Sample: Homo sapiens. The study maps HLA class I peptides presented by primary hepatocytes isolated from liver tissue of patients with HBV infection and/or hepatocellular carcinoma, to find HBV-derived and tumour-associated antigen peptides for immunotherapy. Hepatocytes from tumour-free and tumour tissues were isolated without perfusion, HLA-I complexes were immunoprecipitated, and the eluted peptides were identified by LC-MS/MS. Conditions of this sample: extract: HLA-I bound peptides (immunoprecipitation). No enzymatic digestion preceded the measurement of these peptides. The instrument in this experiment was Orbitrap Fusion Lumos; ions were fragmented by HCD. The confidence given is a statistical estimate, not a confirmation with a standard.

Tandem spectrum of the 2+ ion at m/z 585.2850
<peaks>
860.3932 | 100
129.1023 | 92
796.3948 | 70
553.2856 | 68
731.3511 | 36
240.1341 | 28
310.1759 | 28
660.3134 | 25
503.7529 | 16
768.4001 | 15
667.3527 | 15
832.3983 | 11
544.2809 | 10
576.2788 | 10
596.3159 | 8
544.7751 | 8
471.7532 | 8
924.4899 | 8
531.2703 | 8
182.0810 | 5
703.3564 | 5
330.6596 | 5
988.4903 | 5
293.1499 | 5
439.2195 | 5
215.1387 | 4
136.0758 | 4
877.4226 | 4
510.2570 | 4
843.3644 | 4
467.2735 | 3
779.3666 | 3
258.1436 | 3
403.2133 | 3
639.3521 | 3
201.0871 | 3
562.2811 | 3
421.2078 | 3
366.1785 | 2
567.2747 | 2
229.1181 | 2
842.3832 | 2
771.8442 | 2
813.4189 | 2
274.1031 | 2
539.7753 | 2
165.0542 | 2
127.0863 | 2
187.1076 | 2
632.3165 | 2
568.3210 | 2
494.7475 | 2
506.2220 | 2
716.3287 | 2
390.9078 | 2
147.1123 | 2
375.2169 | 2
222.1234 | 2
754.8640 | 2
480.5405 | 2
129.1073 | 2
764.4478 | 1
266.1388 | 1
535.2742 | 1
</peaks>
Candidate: RM(ox)VQEAEKY
Posterior probability: 99%
Other possibilities: n/a
PTMs: oxidation on M2; Formula: C49H80N14O17S; Theoretical neutral mass: 1168.5547 Da; Matched intensity: 65%; Bond coverage: 6 of 8; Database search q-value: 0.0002; Precursor neutral mass: 1168.555 Da
Fragment matches:
<peaks>
860.3932 | 100 = b7+
129.1023 | 92 = none
796.3948 | 70 = b7-CH4SO+
553.2856 | 68 = precursor-CH4SO++
731.3511 | 36 = b6+
240.1341 | 28 = none
310.1759 | 28 = y2+
660.3134 | 25 = b5+
503.7529 | 16 = none
768.4001 | 15 = none
667.3527 | 15 = b6-CH4SO+
832.3983 | 11 = a7+
544.2809 | 10 = none
576.2788 | 10 = precursor-H2O++
596.3159 | 8 = b5-CH4SO+
544.7751 | 8 = none
471.7532 | 8 = none
924.4899 | 8 = b8-CH4SO+
531.2703 | 8 = b4+
182.0810 | 5 = y1+
703.3564 | 5 = a6+
330.6596 | 5 = b5++
988.4903 | 5 = b8+
293.1499 | 5 = y2-NH3+
439.2195 | 5 = y3+
215.1387 | 4 = none
136.0758 | 4 = Imm-Y
877.4226 | 4 = none
510.2570 | 4 = y4+
843.3644 | 4 = b7-NH3+
467.2735 | 3 = b4-CH4SO+
779.3666 | 3 = none
258.1436 | 3 = none
403.2133 | 3 = b3+
639.3521 | 3 = none
201.0871 | 3 = none
562.2811 | 3 = none
421.2078 | 3 = y3-H2O+
366.1785 | 2 = b6++
567.2747 | 2 = none
229.1181 | 2 = none
842.3832 | 2 = b7-H2O+
771.8442 | 2 = none
813.4189 | 2 = none
274.1031 | 2 = none
539.7753 | 2 = none
165.0542 | 2 = none
127.0863 | 2 = none
187.1076 | 2 = none
632.3165 | 2 = a5+
568.3210 | 2 = none
494.7475 | 2 = b8++
506.2220 | 2 = none
716.3287 | 2 = none
390.9078 | 2 = none
147.1123 | 2 = none
375.2169 | 2 = a3+
222.1234 | 2 = none
754.8640 | 2 = none
480.5405 | 2 = none
129.1073 | 2 = none
764.4478 | 1 = none
266.1388 | 1 = b4++
535.2742 | 1 = none
</peaks>